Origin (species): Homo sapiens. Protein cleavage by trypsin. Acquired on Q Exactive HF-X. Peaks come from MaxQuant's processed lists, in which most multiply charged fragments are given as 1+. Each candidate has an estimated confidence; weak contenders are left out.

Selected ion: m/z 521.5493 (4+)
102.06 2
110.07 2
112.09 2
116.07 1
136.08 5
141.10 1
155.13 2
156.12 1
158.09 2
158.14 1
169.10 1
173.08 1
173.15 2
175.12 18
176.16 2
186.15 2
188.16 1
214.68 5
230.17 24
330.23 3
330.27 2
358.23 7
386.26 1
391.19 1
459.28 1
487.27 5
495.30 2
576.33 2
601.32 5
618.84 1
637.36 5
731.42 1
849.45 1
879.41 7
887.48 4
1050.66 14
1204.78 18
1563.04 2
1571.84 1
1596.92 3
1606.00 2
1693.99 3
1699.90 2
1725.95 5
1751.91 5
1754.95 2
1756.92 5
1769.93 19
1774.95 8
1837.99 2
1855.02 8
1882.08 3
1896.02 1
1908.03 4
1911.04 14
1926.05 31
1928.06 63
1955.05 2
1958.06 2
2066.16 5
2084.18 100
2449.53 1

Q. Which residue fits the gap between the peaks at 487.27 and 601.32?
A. Observed 114.05, residue mass 114.04, matched to asparagine (N).

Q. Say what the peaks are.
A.
y1+ +R: 175.12
y3+ +SE: 391.19
y6+ +K(tmt)VK(tmt): 1204.78
y9+ +NYD: 1596.92
y10+ +E: 1725.95
b1+ +(tmt)-Q: 358.23
b2+ +E: 487.27
b3+ +N: 601.32
b5+ +YD: 879.41
b6++ +K(tmt): 618.84
y1-NH3+: 158.09
y4-NH3+: 731.42
a1+: 330.23
a2+: 459.28
immonium E: 102.06
immonium R-NH3: 112.09
immonium Y: 136.08
cleaved tag: 230.17

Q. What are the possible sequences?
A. (tmt)-QENYDK(tmt)VK(tmt)SER
Estimated probability: 99%

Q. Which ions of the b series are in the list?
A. b1, b2, b3, b5 and b6.

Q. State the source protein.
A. Progesterone-induced-blocking factor 1 (PIBF1, Q8WXW3), residues 261 to 271.